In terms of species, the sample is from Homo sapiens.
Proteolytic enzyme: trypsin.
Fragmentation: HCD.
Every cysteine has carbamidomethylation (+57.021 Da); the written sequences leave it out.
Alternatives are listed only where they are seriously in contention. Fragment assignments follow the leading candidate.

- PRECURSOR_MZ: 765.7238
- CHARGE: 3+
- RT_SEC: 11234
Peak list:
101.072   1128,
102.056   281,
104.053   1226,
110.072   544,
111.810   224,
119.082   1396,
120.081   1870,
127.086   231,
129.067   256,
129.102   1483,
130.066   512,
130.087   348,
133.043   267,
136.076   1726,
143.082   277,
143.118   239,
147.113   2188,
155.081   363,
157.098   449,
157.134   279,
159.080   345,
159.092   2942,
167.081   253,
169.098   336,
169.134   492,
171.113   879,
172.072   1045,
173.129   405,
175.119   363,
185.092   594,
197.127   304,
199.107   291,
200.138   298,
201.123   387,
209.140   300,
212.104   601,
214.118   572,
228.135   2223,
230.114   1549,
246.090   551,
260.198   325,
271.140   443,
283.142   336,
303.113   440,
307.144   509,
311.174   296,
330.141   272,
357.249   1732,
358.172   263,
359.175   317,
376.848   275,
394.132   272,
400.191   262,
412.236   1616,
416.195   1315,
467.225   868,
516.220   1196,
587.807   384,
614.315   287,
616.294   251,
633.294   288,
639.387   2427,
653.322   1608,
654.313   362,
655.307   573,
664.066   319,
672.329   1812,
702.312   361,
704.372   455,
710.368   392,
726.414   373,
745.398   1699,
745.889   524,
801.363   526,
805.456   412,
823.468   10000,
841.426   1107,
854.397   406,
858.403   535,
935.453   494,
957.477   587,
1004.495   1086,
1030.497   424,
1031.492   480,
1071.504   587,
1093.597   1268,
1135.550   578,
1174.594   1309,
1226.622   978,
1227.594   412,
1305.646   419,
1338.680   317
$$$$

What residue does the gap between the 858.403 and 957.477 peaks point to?
The gap equals 99.074 and corresponds to valine (V), which has a residue mass of 99.068.

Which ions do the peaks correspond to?
147.113 = y1 +K, 260.198 = y2 +L, 357.249 = y3 +P, 639.387 = y6 +PNA, 726.414 = y7 +S, 823.468 = y8 +P, 412.236 = y8++, 1093.597 = y11 +GNV, 1338.680 = y13 +NM, 230.114 = b2 +TQ, 358.172 = b3 +Q, 672.329 = b6 +SNI, 858.403 = b7 +W, 957.477 = b8 +V, 129.102 = y1-H2O, 130.087 = y1-NH3, 805.456 = y8-H2O, 710.368 = y14-H2O++, 212.104 = b2-H2O, 654.313 = b6-H2O, 655.307 = b6-NH3, 157.098 = int. PS-CO, 167.081 = int. PS-H2O, 169.098 = int. AP, 169.134 = int. VP-CO, 172.072 = int. GN, 185.092 = int. PS, 197.127 = int. VP, 200.138 = int. NI-CO, 214.118 = int. VN, 228.135 = int. NI, 246.090 = int. NM, 271.140 = int. GNV, 283.142 = int. PNA, 303.113 = int. NMG, 330.141 = int. QSN, 467.225 = int. PSPNA, 101.072 = imm Q, 104.053 = imm M, 159.092 = imm W

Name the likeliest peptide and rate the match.
- TQQSNIWVNMGNVPSPNAPLK - 99%

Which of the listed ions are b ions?
b2, b3, b6, b7 and b8.

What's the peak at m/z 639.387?
The signal at m/z 639.387 corresponds to y6, namely the last 6 residues (PNAPLK), charge 1+.

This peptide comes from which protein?
Ubiquitin carboxyl-terminal hydrolase 32 (USP32, Q8NFA0), residues 613 to 633.

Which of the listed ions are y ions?
y1, y2, y3, y6, y7, y8, y11 and y13.